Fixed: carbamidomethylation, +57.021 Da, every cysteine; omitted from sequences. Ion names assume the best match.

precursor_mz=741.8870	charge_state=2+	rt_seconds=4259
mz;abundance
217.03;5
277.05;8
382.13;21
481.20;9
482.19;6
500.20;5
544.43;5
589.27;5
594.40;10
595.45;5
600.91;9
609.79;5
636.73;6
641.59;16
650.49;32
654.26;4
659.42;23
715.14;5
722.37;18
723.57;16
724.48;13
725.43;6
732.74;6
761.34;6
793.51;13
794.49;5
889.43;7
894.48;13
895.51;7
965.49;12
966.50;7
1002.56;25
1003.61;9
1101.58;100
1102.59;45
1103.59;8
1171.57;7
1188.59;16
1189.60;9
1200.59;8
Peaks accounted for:
mz,ion
382.13,y3
481.20,y4
594.40,y5
722.37,y6
793.51,y7
894.48,y8
965.49,y9
589.27,b6
761.34,b8
889.43,b9
1002.56,b10
1101.58,b11
1188.59,b12
659.42,b13^2
277.05,y2-H2O
500.20,b5-H2O
1171.57,b12-NH3
650.49,b13-H2O^2
595.45,y5 M+1
794.49,y7 M+1
895.51,y8 M+1
966.50,y9 M+1
1003.61,b10 M+1
1102.59,b11 M+1
1189.60,b12 M+1
Proposed sequence: SLSTEATAKIVSEF - 99%
Modifications: none | Theoretical neutral mass: 1481.7613 Da | Mass error: -1.3 ppm | Bonds covered: 9 of 13 | Observed mass: 1481.759 Da | Peptide ends: one end was not made by the enzyme

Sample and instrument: The enzyme used for digestion was trypsin. Acquisition details: instrument LTQ Orbitrap Elite, fragmentation CID. Fragment tolerance: 0.5 m/z.